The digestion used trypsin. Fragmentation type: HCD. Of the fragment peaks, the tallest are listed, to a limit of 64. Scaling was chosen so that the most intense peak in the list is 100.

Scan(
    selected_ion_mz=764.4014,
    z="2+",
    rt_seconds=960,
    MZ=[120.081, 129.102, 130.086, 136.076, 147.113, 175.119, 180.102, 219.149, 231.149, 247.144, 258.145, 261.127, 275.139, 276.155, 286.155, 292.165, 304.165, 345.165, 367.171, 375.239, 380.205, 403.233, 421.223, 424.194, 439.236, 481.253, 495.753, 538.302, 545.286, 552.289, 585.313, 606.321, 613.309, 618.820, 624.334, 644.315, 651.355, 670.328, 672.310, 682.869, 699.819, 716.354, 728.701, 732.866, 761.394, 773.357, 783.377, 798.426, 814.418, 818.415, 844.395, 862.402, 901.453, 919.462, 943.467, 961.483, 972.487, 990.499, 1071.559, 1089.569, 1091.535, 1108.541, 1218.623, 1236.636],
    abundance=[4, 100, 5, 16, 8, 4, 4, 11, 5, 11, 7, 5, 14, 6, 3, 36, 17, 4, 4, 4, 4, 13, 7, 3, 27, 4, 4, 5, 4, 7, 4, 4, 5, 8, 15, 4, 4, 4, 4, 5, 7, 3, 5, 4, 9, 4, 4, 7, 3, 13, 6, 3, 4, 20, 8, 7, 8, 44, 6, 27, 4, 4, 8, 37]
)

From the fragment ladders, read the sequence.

From precursor m/z 764.4014 and charge 2+, the neutral mass comes to 1526.788 Da.

y ions read from the C-terminal end; the starting point is water plus a proton (19.018):
y1 147.113: +128.095 = K
y2 276.155: +129.042 = E
y? 624.334: +348.179 = a gap, left open
y? 761.394: +137.060 = H
y? 818.415: +57.021 = G
y? 919.462: +101.047 = T
y? 990.499: +71.037 = A
y? 1236.636: +246.137 = possibly F + V (order not shown)
The whole peptide (MH+) lies 291.16 above the last y ion, matching possibly K + Y (order not shown)

b ladder (N-terminus first), start = proton (1.007):
b2 292.165: +291.158 = possibly K + Y (order not shown)
b3 439.236: +147.071 = F
b4 538.302: +99.066 = V
b? 961.483: +423.181 = a gap, left open

Joining the ladders at b 961.483 and y 624.334: 57.01 = G
Joining the ladders at b 961.483 and y 276.155: 291.16 = possibly K + Y (order not shown)

The steps fix [291.158 Da]FVATGHG[291.16 Da]EK, where a mass stands for residues that they leave open.

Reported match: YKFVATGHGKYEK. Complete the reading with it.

291.158 Da is YK, whose residues add up to 291.158.
291.16 Da is KY, whose residues add up to 291.158.
The peptide's calculated mass is 1526.788 Da.

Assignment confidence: very strong, 99%
Identified fragments:
129.102  y1-H2O
990.499  y9
1236.636  y11
292.165  b2
439.236  b3
919.462  y8
136.076  imm Y
624.334  y5
275.139  b2-NH3
818.415  y7
219.149  int. FV-CO
247.144  int. FV
761.394  y6
972.487  y9-H2O
1218.623  y11-H2O
147.113  y1
618.820  y11^2+
421.223  b3-H2O
961.483  b9
258.145  y2-H2O
276.155  y2
538.302  b4
682.869  y12^2+
130.086  y1-NH3
375.239  int. KFV
481.253  b9^2+
606.321  y5-H2O
495.753  y9^2+
120.081  imm F
901.453  y8-H2O
367.171  int. ATGH
380.205  int. GHGK